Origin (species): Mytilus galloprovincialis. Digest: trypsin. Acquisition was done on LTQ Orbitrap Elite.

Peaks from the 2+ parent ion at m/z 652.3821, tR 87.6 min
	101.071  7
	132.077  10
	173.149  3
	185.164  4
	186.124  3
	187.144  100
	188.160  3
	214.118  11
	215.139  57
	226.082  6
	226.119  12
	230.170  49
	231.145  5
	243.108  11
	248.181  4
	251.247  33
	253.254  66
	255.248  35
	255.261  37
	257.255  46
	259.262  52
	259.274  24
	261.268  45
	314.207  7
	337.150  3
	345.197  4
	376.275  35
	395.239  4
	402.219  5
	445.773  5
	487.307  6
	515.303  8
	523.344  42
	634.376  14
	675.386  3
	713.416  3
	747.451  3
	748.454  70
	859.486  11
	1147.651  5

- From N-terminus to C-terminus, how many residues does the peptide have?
  9 amino acid residues.

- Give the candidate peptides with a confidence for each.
  TLVNQPQFK(+229.16) [0.99]

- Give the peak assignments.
  - 187.144: a2
- 748.454: y4
- 215.139: b2
- 230.170: whole tag
- 523.344: y2
- 376.275: y1
- 634.376: y3-NH3
- 859.486: y5-NH3
- 101.071: imm Q
- 314.207: b3

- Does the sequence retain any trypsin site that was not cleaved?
  Missed sites: 0.

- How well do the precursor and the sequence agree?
  With a calculated m/z of 652.3822, the error comes to -0.2 ppm.